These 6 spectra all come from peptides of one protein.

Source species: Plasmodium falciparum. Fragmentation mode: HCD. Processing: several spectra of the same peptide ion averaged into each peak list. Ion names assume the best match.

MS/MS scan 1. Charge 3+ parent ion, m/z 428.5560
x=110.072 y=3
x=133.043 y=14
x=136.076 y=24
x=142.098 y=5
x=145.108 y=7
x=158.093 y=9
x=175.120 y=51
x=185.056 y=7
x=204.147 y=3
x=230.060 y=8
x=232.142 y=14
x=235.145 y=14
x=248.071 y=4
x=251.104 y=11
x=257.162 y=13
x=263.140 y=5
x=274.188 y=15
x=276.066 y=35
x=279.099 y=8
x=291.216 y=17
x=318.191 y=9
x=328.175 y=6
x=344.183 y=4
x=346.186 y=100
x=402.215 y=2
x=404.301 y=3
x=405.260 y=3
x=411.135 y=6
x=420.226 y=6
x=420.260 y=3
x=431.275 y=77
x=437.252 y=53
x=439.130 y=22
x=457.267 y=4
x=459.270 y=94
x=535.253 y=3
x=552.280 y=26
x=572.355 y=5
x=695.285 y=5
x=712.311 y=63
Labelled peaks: 175.120 y1 +R, 274.188 y2 +V, 437.252 y3 +Y, 552.280 y4 +D, 712.311 y5 +C[+57.0215], 232.142 b1 +[+144.1021]-S, 346.186 b2 +N, 459.270 b3 +L, 572.355 b4 +I, 158.093 y1-NH3, 257.162 y2-NH3, 420.226 y3-NH3, 535.253 y4-NH3, 695.285 y5-NH3, 328.175 b2-H2O, 204.147 a1, 318.191 a2, 431.275 a3, 235.145 internal YV-CO, 248.071 internal C[+57.0215]D-CO, 251.104 internal DY-CO, 263.140 internal YV, 276.066 internal C[+57.0215]D, 279.099 internal DY, 439.130 internal C[+57.0215]DY, 133.043 imm C(cam), 136.076 imm Y, 145.108 tag ion
Peptide: [+144.1021]-SNLIC[+57.0215]DYVR
Estimated confidence: 99%

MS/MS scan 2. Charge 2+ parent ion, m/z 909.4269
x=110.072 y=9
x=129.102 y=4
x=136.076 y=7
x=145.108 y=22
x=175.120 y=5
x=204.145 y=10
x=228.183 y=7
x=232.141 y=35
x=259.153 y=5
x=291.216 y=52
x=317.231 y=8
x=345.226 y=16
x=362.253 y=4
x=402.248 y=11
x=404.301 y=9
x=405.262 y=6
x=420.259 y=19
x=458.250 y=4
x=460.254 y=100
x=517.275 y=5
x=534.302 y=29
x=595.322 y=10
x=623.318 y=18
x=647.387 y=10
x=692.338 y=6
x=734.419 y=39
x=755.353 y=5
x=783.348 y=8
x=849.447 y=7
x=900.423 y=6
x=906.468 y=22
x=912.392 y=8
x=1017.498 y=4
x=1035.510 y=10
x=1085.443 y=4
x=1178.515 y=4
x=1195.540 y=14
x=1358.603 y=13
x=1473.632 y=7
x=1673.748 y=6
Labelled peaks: 291.216 y1 +K[+144.1021], 420.259 y2 +E, 534.302 y3 +N, 647.387 y4 +L, 734.419 y5 +S, 849.447 y6 +D, 906.468 y7 +G, 1035.510 y8 +E, 1195.540 y9 +C[+57.0215], 1358.603 y10 +Y, 1473.632 y11 +D, 232.141 b1 +[+144.1021]-S, 345.226 b2 +I, 460.254 b3 +D, 623.318 b4 +Y, 783.348 b5 +C[+57.0215], 912.392 b6 +E, 402.248 y2-H2O, 517.275 y3-NH3, 1017.498 y8-H2O, 1178.515 y9-NH3, 204.145 a1, 317.231 a2, 595.322 a4, 755.353 a5, 900.423 precursor-H2O(2+), 136.076 imm Y, 145.108 tag ion
Peptide: [+144.1021]-SIDYC[+57.0215]EGDSLNEK[+144.1021]
Estimated confidence: 99%

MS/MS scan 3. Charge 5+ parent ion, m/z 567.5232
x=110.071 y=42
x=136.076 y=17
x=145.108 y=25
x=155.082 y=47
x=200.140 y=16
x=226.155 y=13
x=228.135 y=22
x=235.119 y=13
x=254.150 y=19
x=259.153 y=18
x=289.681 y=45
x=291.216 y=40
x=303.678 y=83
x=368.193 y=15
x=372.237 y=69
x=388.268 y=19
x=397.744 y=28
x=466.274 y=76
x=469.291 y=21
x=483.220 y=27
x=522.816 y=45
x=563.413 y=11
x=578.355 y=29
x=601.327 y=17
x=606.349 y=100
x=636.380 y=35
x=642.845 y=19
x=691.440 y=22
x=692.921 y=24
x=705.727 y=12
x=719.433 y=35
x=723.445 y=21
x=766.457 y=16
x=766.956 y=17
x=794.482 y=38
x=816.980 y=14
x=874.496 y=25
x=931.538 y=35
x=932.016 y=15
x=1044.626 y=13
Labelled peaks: 291.216 y1 +K[+144.1021], 563.413 y2 +K[+144.1021], 723.445 y3 +C[+57.0215], 794.482 y4 +A, 397.744 y4(2+), 931.538 y5 +H, 466.274 y5(2+), 1044.626 y6 +L, 522.816 y6(2+), 636.380 y8(2+) +NI, 692.921 y9(2+) +L, 766.457 y10(2+) +F, 816.980 y11(2+) +T, 874.496 y12(2+) +D, 705.727 y16(3+), 259.153 b1 +[+144.1021]-N, 372.237 b2 +I, 469.291 b3 +P, 606.349 b4 +H, 303.678 b4(2+), 719.433 b5 +I, 601.327 b10(2+), 642.845 b11-H2O(2+), 578.355 a4, 691.440 a5, 155.082 internal PG, 200.140 internal LN-CO, 228.135 internal LN, 235.119 internal PH, 254.150 internal PGV, 368.193 internal PGVN, 483.220 internal PGVND, 110.071 imm H, 145.108 tag ion, 766.956 y10(2+) iso1
Peptide: [+144.1021]-NIPHIPGVNDTFLNILHAC[+57.0215]K[+144.1021]K[+144.1021]
Estimated confidence: 99%

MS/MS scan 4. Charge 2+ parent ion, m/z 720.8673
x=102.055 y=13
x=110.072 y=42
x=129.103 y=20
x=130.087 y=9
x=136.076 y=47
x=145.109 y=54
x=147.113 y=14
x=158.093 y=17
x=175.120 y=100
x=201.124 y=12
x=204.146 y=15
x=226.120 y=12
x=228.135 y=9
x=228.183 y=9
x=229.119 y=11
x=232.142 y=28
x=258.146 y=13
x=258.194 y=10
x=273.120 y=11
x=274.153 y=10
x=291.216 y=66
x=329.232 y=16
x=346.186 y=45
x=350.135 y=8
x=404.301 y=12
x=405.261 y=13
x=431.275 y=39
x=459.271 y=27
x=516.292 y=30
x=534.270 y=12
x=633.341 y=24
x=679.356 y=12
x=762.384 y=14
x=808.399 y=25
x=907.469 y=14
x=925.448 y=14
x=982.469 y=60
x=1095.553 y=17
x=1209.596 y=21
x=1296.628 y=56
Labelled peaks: 175.120 y1 +R, 534.270 y4 +MLD, 633.341 y5 +V, 762.384 y6 +E, 925.448 y7 +Y, 982.469 y8 +G, 1095.553 y9 +L, 1209.596 y10 +N, 232.142 b1 +[+144.1021]-S, 346.186 b2 +N, 459.271 b3 +L, 516.292 b4 +G, 679.356 b5 +Y, 808.399 b6 +E, 907.469 b7 +V, 158.093 y1-NH3, 273.120 y2-NH3, 204.146 a1, 431.275 a3, 201.124 internal EV-CO, 228.135 internal NL, 229.119 internal EV, 350.135 internal GYE, 102.055 imm E, 136.076 imm Y, 145.109 tag ion
Peptide: [+144.1021]-SNLGYEVMLDR
Estimated confidence: 99%

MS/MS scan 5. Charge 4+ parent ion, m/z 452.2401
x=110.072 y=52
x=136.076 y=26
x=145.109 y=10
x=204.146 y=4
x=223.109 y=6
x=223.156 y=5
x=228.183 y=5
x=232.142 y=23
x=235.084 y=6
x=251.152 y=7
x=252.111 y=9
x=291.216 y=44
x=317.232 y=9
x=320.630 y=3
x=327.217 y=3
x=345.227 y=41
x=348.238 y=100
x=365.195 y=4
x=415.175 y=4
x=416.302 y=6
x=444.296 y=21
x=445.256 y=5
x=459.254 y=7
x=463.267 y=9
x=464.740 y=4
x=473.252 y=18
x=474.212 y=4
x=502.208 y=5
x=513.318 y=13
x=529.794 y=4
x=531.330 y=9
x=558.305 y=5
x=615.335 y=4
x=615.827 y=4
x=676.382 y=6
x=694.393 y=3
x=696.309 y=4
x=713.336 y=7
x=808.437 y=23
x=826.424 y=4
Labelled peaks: 291.216 y1 +K[+144.1021], 348.238 y2 +G, 463.267 y3 +D, 232.142 b1 +[+144.1021]-S, 345.227 b2 +I, 444.296 b3 +V, 531.330 b4 +S, 694.393 b5 +Y, 808.437 b6 +N, 473.252 b7(2+) +H, 529.794 b8(2+) +L, 558.305 b9(2+) +G, 445.256 y3-H2O, 327.217 b2-H2O, 513.318 b4-H2O, 676.382 b5-H2O, 464.740 b7-NH3(2+), 204.146 a1, 317.232 a2, 416.302 a3, 223.156 internal HL-CO, 251.152 internal HL, 252.111 internal NH, 365.195 internal NHL, 415.175 internal YNH, 502.208 internal SYNH, 110.072 imm H, 136.076 imm Y, 145.109 tag ion
Peptide: [+144.1021]-SIVSYNHLGNNDGK[+144.1021]
Estimated confidence: 99%

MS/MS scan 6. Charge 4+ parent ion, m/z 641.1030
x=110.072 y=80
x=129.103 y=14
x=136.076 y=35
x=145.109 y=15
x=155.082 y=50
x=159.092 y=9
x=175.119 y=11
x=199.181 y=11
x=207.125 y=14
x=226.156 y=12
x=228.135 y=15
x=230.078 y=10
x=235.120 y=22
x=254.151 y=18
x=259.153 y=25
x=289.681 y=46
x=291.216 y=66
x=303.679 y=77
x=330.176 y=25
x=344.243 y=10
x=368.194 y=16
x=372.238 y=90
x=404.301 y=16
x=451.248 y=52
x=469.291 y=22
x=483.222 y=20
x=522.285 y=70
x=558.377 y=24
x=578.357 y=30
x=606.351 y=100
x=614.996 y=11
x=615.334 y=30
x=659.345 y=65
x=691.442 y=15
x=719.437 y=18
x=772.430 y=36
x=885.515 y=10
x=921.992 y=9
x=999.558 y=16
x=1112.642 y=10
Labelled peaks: 291.216 y1 +K[+144.1021], 451.248 y2 +C[+57.0215], 522.285 y3 +A, 659.345 y4 +H, 330.176 y4(2+), 772.430 y5 +L, 885.515 y6 +I, 999.558 y7 +N, 1112.642 y8 +L, 921.992 y15(2+), 614.996 y15(3+), 259.153 b1 +[+144.1021]-N, 372.238 b2 +I, 469.291 b3 +P, 606.351 b4 +H, 303.679 b4(2+), 719.437 b5 +I, 344.243 a2, 578.357 a4, 691.442 a5, 155.082 internal PG, 207.125 internal PH-CO, 228.135 internal LN, 230.078 internal ND, 235.120 internal PH, 254.151 internal PGV, 368.194 internal PGVN, 483.222 internal PGVND, 110.072 imm H, 145.109 tag ion
Peptide: [+144.1021]-NIPHIPGVNDTFLNILHAC[+57.0215]K[+144.1021]
Estimated confidence: 99%

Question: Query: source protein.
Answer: Inositol-3-phosphate synthase 1 (INO1, Q8I3Y8).

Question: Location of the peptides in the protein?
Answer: SNLGYEVMLDR (23-33), NIPHIPGVNDTFLNILHACK (257-276), NIPHIPGVNDTFLNILHACKK (257-277), SIVSYNHLGNNDGK (352-365), SNLICDYVR (381-389), SIDYCEGDSLNEK (409-421).

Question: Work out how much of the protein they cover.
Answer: Coverage 11% (68/604 residues).